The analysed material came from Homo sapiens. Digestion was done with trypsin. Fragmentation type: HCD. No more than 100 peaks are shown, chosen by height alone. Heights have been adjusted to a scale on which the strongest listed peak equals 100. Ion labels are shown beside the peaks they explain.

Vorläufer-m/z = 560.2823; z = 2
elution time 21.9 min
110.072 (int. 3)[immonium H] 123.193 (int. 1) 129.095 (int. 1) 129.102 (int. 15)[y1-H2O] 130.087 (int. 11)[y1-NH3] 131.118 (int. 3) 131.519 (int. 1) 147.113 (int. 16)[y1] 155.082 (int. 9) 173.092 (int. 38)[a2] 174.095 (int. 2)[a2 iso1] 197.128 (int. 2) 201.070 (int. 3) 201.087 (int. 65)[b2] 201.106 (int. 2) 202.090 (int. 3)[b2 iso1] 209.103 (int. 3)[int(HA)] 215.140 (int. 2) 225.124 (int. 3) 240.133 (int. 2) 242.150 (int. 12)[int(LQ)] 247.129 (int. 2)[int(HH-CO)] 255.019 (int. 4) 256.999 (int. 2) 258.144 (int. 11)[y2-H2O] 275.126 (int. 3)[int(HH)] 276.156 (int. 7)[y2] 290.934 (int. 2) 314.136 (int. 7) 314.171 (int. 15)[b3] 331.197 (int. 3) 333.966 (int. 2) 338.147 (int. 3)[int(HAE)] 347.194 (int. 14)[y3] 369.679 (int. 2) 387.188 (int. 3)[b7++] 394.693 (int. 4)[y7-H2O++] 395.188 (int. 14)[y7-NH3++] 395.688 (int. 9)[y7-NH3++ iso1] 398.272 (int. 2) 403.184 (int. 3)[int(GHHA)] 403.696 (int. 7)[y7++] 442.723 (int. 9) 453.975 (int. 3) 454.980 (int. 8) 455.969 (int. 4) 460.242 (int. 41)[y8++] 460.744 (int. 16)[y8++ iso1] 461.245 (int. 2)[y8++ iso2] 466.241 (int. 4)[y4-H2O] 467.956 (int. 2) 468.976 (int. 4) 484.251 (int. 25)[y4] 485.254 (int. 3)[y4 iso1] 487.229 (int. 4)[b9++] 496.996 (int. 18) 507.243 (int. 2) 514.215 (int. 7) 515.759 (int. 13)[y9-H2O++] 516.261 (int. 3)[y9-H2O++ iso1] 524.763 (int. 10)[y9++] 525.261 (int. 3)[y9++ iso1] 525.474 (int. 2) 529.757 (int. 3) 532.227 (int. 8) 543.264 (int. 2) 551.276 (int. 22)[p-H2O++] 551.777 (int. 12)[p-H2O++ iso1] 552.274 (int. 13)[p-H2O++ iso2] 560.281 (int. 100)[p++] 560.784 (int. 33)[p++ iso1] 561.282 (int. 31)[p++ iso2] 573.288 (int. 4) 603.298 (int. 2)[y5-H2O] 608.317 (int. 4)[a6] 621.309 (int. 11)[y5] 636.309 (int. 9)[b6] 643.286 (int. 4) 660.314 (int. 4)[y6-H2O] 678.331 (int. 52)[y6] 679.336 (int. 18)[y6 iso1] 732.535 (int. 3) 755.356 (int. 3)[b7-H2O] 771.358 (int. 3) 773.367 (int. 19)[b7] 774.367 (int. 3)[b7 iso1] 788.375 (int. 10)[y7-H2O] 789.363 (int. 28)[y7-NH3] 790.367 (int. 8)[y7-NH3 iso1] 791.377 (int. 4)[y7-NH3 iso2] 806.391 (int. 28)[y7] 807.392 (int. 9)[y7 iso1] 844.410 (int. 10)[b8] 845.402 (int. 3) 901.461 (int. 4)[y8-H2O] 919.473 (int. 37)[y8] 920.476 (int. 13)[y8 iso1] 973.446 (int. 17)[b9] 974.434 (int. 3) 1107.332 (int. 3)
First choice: AELQGHHAEK
Match probability: 0.99
Mods: none; Elemental formula: C47H74N16O16; Precursor mass error: +2.8 ppm; Cleavages seen: 9 of 9; Protein: Tumor necrosis factor ligand superfamily member 13B (TNFSF13B, Q9Y275); Residues: 81-90; Organism: Homo sapiens; Observed mass: 1118.550 Da